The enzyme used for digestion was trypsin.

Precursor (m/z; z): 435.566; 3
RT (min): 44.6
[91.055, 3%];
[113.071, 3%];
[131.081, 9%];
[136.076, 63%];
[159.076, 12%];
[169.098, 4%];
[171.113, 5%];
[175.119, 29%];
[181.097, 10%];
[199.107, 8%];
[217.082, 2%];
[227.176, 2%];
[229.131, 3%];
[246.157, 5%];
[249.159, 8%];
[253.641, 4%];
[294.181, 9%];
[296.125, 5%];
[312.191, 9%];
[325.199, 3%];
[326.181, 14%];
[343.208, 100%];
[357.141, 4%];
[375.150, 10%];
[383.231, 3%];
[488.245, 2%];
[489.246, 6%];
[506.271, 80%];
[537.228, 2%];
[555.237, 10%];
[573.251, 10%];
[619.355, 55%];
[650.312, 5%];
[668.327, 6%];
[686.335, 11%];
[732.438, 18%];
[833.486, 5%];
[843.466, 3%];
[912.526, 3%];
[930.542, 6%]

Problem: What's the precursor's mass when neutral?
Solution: In daltons, 1303.676, from (m/z − 1.00728) × 3.

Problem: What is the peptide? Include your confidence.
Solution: ASTDPTLLYPAR [0.99]

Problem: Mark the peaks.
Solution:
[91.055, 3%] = ?;
[113.071, 3%] = ?;
[131.081, 9%] = a2;
[136.076, 63%] = immonium Y;
[159.076, 12%] = b2;
[169.098, 4%] = PA internal;
[171.113, 5%] = PT-CO internal;
[175.119, 29%] = y1;
[181.097, 10%] = PT-H2O internal;
[199.107, 8%] = PT internal;
[217.082, 2%] = TD internal;
[227.176, 2%] = LL internal;
[229.131, 3%] = y2-NH3;
[246.157, 5%] = y2;
[249.159, 8%] = ?;
[253.641, 4%] = y4(2+);
[294.181, 9%] = PTL-H2O internal;
[296.125, 5%] = ?;
[312.191, 9%] = PTL internal;
[325.199, 3%] = y3-H2O;
[326.181, 14%] = y3-NH3;
[343.208, 100%] = y3;
[357.141, 4%] = b4-H2O;
[375.150, 10%] = b4;
[383.231, 3%] = ?;
[488.245, 2%] = ?;
[489.246, 6%] = y4-NH3;
[506.271, 80%] = y4;
[537.228, 2%] = ?;
[555.237, 10%] = b6-H2O;
[573.251, 10%] = b6;
[619.355, 55%] = y5;
[650.312, 5%] = ?;
[668.327, 6%] = b7-H2O;
[686.335, 11%] = b7;
[732.438, 18%] = y6;
[833.486, 5%] = y7;
[843.466, 3%] = ?;
[912.526, 3%] = y8-H2O;
[930.542, 6%] = y8